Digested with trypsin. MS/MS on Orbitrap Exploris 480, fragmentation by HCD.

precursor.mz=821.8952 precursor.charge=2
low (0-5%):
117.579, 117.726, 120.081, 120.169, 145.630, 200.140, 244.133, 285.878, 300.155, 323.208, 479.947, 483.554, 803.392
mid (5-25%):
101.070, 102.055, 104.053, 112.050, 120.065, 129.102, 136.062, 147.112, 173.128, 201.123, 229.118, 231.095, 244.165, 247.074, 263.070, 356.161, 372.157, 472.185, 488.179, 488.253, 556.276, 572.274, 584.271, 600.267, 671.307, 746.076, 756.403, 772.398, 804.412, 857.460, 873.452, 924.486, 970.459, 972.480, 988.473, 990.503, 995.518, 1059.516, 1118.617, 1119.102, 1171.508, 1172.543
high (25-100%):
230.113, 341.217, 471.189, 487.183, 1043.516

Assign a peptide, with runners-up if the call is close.
* [-17.0265]-QLMDIADTGNIM[+15.9949]PPK | 90%
* [-17.0265]-QLM[+15.9949]DIADTGNIMPPK | 5%

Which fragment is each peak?
y3 = 341.217; b4 = 471.189; y10 = 1059.516; y9 = 988.473; a5 = 556.276; y2 = 244.165; b3 = 356.161; int MD = 247.074; y7 = 772.398; y1-H2O = 129.102; y4 = 488.253; y10-CH4SO = 995.518; y1 = 147.112; y8 = 873.452; int DI-CO = 201.123; b5 = 584.271; imm. M = 104.053; imm. Q = 101.070; y9-H2O = 970.459; int DI = 229.118; y3-H2O = 323.208; int DIA = 300.155